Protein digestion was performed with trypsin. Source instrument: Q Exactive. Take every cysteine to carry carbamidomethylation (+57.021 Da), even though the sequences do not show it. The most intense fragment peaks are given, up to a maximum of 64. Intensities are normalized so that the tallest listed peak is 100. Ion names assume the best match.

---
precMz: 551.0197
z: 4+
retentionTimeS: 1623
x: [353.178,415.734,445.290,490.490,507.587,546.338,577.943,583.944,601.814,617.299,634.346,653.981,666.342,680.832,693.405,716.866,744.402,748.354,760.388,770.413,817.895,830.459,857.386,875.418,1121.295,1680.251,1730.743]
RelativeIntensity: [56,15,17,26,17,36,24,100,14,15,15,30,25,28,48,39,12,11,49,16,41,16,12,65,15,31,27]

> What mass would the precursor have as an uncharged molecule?
Neutral mass: 2200.050 Da; formula: (m/z − 1.00728) × 4.

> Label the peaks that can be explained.
445.29 = y4+ | 546.34 = y5+ +T | 693.41 = y6+ +F | 830.46 = y7+ +H | 415.73 = y7++ | 601.81 = y10++ +DKE | 666.34 = y11++ +E | 716.87 = y12++ +T | 760.39 = y13++ +S | 817.90 = y14++ +D | 875.42 = y15++ +D | 583.94 = y15+++ | 353.18 = b3+ +[Gln->pyro-Glu]-QLQ

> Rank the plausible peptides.
[Gln->pyro-Glu]-QLQVDDSTEDKEHFTAAKR
Probability correct: 0.99

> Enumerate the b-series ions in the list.
b3.

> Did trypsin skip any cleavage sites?
Total missed: 2 (after K11 and K18).

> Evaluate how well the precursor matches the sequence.
That is an error of +4.6 ppm, since the calculated m/z is 551.0172.